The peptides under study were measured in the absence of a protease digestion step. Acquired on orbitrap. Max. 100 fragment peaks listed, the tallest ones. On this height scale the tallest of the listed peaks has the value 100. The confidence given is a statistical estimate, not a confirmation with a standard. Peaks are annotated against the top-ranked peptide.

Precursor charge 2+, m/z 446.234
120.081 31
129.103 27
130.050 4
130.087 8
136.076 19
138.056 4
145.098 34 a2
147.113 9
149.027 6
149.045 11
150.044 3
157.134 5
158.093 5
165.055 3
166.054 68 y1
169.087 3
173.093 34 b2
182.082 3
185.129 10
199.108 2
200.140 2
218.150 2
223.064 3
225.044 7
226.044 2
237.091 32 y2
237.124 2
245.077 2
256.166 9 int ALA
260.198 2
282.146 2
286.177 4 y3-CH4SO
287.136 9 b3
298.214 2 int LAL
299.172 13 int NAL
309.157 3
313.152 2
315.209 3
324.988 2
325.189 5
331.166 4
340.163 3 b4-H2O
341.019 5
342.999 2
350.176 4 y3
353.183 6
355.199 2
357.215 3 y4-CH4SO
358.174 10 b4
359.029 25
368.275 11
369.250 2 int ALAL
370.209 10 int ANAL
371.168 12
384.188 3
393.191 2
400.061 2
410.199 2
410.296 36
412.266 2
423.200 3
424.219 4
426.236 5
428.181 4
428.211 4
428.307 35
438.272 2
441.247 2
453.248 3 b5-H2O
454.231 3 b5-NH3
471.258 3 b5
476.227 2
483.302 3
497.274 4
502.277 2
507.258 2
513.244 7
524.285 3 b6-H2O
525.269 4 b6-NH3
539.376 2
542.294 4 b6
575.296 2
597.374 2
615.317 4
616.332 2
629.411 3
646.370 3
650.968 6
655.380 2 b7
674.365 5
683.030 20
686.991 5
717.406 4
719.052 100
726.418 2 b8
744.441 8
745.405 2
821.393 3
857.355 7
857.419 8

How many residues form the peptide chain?
The peptide is 9 residues long.

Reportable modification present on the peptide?
Yes, it bears oxidation on M9.

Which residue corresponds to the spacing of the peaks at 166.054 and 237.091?
The gap amounts to 71.037; the matching residue is alanine (A) at residue mass 71.037.

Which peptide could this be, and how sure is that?
  TANALALAM(ox): 0.99